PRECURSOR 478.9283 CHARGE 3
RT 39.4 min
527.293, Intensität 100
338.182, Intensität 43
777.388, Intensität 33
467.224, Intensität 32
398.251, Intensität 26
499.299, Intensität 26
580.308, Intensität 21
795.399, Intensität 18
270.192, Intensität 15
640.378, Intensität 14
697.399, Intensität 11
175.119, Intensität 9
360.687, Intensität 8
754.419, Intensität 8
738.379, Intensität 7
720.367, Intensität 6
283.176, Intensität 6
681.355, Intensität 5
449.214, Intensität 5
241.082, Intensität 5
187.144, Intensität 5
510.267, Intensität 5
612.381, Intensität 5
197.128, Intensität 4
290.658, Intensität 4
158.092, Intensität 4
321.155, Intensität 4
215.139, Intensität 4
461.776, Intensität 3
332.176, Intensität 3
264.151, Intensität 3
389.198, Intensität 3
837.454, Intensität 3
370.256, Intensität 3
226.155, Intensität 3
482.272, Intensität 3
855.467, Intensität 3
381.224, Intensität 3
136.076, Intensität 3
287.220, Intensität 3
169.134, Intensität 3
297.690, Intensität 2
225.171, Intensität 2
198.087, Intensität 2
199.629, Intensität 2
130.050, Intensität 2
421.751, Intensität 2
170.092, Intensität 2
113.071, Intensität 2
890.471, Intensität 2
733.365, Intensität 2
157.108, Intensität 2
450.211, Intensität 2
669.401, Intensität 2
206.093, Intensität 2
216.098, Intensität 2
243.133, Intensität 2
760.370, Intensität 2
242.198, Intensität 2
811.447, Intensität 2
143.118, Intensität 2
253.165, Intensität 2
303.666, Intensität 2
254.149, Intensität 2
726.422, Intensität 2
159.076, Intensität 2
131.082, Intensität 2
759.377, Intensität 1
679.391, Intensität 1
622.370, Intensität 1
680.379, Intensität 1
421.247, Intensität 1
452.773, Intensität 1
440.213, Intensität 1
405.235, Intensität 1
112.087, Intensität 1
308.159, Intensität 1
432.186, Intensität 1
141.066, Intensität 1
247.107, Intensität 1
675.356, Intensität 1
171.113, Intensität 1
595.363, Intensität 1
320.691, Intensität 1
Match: RLQELGGTLEYR 99%
Modified residues: none
Monoisotopic mass: 1433.7627 Da
Source protein: Thiamine-triphosphatase (THTPA, Q9BU02)
Position in protein: 21-32
Taxon: Homo sapiens
Order not shown by the fragments: R1-L2
Ion assignments:
175.119: y1 +R
338.182: y2 +Y
467.224: y3 +E
580.308: y4 +L
290.658: y4^2+
681.355: y5 +T
738.379: y6 +G
795.399: y7 +G
270.192: b2 +RL
398.251: b3 +Q
199.629: b3^2+
527.293: b4 +E
264.151: b4^2+
640.378: b5 +L
320.691: b5^2+
697.399: b6 +G
754.419: b7 +G
855.467: b8 +T
157.108: y1-H2O
158.092: y1-NH3
321.155: y2-NH3
449.214: y3-H2O
332.176: y5-H2O^2+
720.367: y6-H2O
360.687: y6-H2O^2+
777.388: y7-H2O
389.198: y7-H2O^2+
890.471: y8-H2O
253.165: b2-NH3
381.224: b3-NH3
510.267: b4-NH3
622.370: b5-H2O
679.391: b6-H2O
837.454: b8-H2O
242.198: a2
370.256: a3
499.299: a4
612.381: a5
669.401: a6
726.422: a7
131.082: int GT-CO
141.066: int GT-H2O
143.118: int LG-CO
159.076: int GT
171.113: int LG
187.144: int TL-CO
197.128: int TL-H2O
198.087: int GGT-H2O
215.139: int TL
216.098: int GGT
243.133: int EL
112.087: imm(R-NH3)
136.076: imm(Y)

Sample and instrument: Organism: Homo sapiens. Which fragmentation method? HCD.